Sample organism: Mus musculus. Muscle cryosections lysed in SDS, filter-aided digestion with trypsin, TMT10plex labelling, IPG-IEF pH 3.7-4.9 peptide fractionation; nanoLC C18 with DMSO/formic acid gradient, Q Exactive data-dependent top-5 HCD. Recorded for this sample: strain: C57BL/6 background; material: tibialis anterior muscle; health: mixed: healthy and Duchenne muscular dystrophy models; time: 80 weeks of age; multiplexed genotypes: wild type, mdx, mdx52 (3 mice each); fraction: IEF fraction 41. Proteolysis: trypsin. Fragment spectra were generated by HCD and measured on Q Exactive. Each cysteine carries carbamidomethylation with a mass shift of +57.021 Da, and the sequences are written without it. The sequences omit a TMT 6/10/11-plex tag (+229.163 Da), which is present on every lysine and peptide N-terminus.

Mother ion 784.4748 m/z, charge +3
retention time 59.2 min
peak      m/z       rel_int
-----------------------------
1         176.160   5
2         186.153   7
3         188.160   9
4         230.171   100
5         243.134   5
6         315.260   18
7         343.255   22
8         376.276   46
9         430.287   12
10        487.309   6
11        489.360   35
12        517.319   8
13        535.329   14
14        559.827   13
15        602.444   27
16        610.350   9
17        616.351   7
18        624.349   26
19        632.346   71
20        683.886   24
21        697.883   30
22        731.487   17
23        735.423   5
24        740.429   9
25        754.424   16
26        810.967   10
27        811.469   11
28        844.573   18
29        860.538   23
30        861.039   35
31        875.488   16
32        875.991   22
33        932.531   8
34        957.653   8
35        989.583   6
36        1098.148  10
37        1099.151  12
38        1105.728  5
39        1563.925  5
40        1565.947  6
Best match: LSSN[+0.9840]KEEFILEILK
How sure: firm, 99%
Other contenders: nothing close
Formula: C100[13C]12H186N19[15N]3O31 | Precursor error: +2.5 ppm | Protein: Titin (Ttn, A2ASS6) | Protein positions: 34689-34702 | Observed mass: 2350.403 Da | Order taken from the database: K5-E6
Assigned peaks: 230.171 = cleaved tag | 632.346 = b_4 | 376.276 = y_1 | 489.360 = y_2 | 861.039 = y_10^2+ M+1 | 697.883 = b_8^2+ | 602.444 = y_3 | 624.349 = b_7^2+ | 860.538 = y_10^2+ | 343.255 = b_1 | 875.991 = b_11^2+ M+1 | 844.573 = y_5 | 315.260 = a_1 | 731.487 = y_4 | 875.488 = b_11^2+ | 754.424 = b_9^2+ | 559.827 = b_6^2+ | 430.287 = b_2 | 811.469 = b_10^2+ M+1 | 810.967 = b_10^2+ | 957.653 = y_6 | 517.319 = b_3 | 616.351 = int. KEE | 487.309 = int. KE | 243.134 = int. LE